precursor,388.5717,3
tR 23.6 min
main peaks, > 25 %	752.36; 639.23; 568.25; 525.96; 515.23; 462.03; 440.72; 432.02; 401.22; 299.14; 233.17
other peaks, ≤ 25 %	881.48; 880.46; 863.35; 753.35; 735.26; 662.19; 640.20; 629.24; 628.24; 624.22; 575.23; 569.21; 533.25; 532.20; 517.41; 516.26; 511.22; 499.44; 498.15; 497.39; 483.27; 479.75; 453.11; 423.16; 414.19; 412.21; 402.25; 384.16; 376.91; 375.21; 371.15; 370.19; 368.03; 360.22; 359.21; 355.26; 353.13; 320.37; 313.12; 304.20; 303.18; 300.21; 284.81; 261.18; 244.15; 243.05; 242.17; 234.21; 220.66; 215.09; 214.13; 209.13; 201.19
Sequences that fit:
- IGIQLAHAGRK, 99%
Modified residues: none
Chemical formula: C51H90N18O13
Precursor mass error: -0.2 ppm
Protein match: NADPH dehydrogenase (namA, P54550)
Residues: 99-109
Taxon: Bacillus subtilis
Residues the ladder does not order: H7-A8, R10-K11
Explained peaks:
284.81 y5²⁺
299.14 b6²⁺
303.18 y2
320.37 y6²⁺
360.22 y3
376.91 y7²⁺
384.16 a4
412.21 b4
414.19 y4-NH3
440.72 y8²⁺
497.39 y9²⁺
525.96 y10²⁺
568.25 y5
569.21 y5+i
639.23 y6
640.20 y6+i
752.36 y7
753.35 y7+i
880.46 y8
881.48 y8+i

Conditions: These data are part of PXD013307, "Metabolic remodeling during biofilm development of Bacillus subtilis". The analysed material came from Bacillus subtilis subsp. subtilis NCIB 3610 = ATCC 6051 = DSM 10. Sample conditions: strain: NCIB 3610; material: pellicle biofilm cells; time: 32 h. Proteolysis was carried out with trypsin. The method of fragmentation was HCD. Expect fragment mass errors of up to 0.5 m/z.